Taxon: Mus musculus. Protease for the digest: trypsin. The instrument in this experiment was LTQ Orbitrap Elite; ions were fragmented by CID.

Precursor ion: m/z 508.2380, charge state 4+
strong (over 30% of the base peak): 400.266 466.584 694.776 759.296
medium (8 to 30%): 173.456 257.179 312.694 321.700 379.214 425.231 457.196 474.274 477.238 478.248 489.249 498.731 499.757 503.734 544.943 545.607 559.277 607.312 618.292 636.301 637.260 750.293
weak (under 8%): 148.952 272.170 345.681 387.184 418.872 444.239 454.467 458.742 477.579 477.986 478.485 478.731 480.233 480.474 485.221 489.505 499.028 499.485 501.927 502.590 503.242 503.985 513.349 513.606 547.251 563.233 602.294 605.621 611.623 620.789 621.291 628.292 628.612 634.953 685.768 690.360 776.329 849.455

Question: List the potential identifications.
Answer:
1. (pyro)-QGGGDHQIHSASDDEIPRK (99%)

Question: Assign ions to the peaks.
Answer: b15++ = 759.296 | y3+ = 400.266 | b14++ = 694.776 | y4++ = 257.179 | p-H2O++++ = 503.734 | y5-H2O++ = 312.694 | b15-H2O++ = 750.293 | b13++ = 637.260 | y6++ = 379.214 | y10++ = 559.277 | y14+++ = 544.943 | b9++ = 457.196 | y5++ = 321.700 | p-NH3++++ = 503.985 | y17+++ = 621.291 | b14-H2O++ = 685.768 | y4+ = 513.349 | b18+++ = 628.612 | b8+ = 776.329 | y11+++ = 418.872 | y16+++ = 602.294

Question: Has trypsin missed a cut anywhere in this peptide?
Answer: 1 in total, after R18.

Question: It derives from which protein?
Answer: BTB/POZ domain-containing protein 8 (Btbd8, D3YUB6), residues 1286 to 1304; it is shared, with other genes numbering 1.

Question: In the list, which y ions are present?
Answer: y3, y4, y5, y6, y10, y11, y14, y16 and y17.

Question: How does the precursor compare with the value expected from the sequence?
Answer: Computed m/z 508.2385, giving -1.0 ppm error.